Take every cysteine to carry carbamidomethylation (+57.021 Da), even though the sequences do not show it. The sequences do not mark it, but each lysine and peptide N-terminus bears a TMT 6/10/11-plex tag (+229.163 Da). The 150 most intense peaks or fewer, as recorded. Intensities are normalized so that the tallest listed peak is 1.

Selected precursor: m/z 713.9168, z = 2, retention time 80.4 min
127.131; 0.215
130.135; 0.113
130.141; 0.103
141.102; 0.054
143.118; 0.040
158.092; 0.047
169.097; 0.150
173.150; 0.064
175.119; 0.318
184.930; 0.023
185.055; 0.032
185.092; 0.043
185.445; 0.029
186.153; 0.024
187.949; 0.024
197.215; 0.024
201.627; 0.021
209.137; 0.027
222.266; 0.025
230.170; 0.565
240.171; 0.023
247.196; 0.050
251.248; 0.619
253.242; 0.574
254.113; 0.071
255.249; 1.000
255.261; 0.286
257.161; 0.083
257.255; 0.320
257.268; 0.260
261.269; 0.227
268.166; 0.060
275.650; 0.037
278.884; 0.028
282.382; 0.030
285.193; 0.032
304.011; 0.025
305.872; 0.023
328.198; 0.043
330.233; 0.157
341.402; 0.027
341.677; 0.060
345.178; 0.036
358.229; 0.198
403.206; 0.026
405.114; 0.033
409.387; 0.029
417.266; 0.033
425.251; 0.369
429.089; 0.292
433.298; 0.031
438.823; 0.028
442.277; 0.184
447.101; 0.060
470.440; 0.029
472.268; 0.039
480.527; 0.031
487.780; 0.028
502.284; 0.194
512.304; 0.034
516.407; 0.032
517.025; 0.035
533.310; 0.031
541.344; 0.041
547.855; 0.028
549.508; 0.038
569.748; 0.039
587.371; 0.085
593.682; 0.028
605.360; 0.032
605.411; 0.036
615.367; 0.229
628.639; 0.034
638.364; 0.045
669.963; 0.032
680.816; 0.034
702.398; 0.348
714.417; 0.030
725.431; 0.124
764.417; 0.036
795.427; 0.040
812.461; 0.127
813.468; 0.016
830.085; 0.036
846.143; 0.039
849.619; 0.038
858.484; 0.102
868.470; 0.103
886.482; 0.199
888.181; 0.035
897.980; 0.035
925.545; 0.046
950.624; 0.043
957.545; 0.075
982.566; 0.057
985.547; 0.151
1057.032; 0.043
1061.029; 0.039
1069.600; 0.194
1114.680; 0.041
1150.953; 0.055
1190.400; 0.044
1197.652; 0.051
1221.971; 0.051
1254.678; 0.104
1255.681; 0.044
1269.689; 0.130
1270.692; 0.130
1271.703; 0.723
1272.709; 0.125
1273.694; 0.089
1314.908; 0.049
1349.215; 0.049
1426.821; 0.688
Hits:
- QSGISPSVPAVR (very strong, 99%)
Precursor error: +3.3 ppm | Neutral mass: 1425.819 Da
Matched peaks:
- 175.119: y1
- 442.277: y4
- 541.344: y5
- 725.431: y7
- 812.461: y8
- 925.545: y9
- 982.566: y10
- 1069.600: y11
- 358.229: b1
- 502.284: b3
- 615.367: b4
- 702.398: b5
- 886.482: b7
- 985.547: b8
- 158.092: y1-NH3
- 257.161: y2-NH3
- 328.198: y3-NH3
- 425.251: y4-NH3
- 868.470: b7-H2O
- 330.233: a1
- 417.266: a2
- 587.371: a4
- 858.484: a7
- 1426.821: prec
- 268.166: int. VPA
- 345.178: int. SGIS
- 230.170: cleaved tag
- 127.131: reporter
- 130.135: reporter
- 130.141: reporter
- 813.468: y8 iso1

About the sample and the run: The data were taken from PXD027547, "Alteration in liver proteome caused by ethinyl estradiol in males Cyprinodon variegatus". The biological material was derived from Cyprinodon variegatus. The sample: run type: fraction series; material: liver; sex: male; TMT mix: 5 ethinyl estradiol 100 ng/L pools and 5 solvent control (DMSO) pools; time: 7 days exposure. The proteins underwent trypsin digestion. The peptides were measured on LTQ Orbitrap Elite.